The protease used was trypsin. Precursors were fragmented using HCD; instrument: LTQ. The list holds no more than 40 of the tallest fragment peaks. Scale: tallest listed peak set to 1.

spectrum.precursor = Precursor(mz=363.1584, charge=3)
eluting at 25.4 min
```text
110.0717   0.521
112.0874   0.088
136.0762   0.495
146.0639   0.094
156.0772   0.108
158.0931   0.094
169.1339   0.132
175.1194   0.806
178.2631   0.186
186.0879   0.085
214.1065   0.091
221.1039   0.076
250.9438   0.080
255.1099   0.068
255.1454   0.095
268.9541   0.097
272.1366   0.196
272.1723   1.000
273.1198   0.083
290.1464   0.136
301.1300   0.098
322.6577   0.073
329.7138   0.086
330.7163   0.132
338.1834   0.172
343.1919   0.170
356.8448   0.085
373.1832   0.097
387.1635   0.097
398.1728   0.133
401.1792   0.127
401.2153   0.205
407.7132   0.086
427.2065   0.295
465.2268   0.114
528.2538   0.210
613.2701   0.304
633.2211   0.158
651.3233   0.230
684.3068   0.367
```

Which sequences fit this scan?
MSGQAGEHDR
Reliability: almost certain, 99%

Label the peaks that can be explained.
  175.1194 y(1)
  110.0717 imm(H)
  684.3068 y(6)
  613.2701 y(5)
  427.2065 y(3)
  272.1366 y(2)-18
  290.1464 y(2)
  398.1728 y(7)-17^2
  158.0931 y(1)-17
  214.1065 y(3)^2
  112.0874 imm(R-17)
  273.1198 y(2)-17

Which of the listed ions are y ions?
y1, y2, y3, y5 and y6.